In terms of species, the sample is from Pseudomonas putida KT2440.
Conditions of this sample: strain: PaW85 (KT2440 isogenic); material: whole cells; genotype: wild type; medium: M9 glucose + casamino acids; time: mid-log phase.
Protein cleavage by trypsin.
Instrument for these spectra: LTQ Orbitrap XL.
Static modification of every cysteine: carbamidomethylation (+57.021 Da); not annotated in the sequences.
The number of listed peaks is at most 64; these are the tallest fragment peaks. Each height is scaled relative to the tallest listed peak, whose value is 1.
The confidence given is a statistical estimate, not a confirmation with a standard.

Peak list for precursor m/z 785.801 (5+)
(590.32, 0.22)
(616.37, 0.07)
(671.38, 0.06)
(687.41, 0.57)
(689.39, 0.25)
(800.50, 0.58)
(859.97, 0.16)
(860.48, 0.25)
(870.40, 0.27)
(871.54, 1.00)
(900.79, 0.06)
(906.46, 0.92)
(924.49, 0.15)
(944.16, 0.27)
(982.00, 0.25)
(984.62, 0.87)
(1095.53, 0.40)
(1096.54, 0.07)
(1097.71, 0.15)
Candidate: VFLTEVYNEIGGRQENLDEFTDEEILALANNLKK 90%
Modified residues: none; Elemental formula: C174H274N44O59; Bond coverage: 13 of 33; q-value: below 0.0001; Taxon: Pseudomonas putida; Observed mass: 3923.969 Da
Peak identities:
871.54 y8
906.46 y24+++
984.62 y9
800.50 y7
687.41 y6
1095.53 b9
944.16 y25+++
860.48 y15++ isotope
689.39 b6
982.00 b17++
590.32 b5
859.97 y15++
1097.71 y10
924.49 y16++
616.37 y5
671.38 b6-H2O